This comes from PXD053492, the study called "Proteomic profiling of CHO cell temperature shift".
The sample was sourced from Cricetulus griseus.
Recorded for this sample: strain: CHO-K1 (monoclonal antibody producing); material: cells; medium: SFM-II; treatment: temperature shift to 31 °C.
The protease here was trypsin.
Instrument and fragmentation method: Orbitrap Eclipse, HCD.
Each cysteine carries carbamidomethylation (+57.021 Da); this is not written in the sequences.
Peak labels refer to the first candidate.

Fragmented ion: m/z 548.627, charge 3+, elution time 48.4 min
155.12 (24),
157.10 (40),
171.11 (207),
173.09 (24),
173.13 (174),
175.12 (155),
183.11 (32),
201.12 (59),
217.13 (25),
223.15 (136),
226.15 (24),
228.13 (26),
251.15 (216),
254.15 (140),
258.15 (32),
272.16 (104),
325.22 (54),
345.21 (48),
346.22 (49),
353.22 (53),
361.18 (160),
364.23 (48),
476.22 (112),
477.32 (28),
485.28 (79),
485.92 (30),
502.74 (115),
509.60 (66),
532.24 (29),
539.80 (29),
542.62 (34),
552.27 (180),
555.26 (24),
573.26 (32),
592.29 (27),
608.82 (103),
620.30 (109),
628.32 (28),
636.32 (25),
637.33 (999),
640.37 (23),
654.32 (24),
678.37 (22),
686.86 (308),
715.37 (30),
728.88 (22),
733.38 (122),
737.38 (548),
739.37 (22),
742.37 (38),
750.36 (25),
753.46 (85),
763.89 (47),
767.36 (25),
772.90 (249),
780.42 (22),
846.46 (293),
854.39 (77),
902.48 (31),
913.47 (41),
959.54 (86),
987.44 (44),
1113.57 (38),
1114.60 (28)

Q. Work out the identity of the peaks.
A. int VG 157.10, b2 171.11, int AT 173.09, int TV-CO 173.13, y1 175.12, int TV-H2O 183.11, int TV 201.12, b3-H2O 254.15, int TVG 258.15, b3 272.16, b4-H2O 353.22, y3 361.18, y9^2 502.74, precursor-H2O^3 542.62, y10^2 552.27, y5 573.26, y11^2 608.82, y12-H2O^2 628.32, y12^2 637.33, y13^2 686.86, y14^2 737.38, y15-H2O^2 763.89, y15^2 772.90, y9-NH3 987.44

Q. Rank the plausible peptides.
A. VATVGLVSSTRPDGER
ID confidence: 0.99
Further peaks fit a co-eluting peptide: HLLIGVSSDR/2 at m/z 548.81, with b2 251.15, b3 364.23, b4 477.32, y6 620.30, y7 733.38, y8 846.46, y9 959.54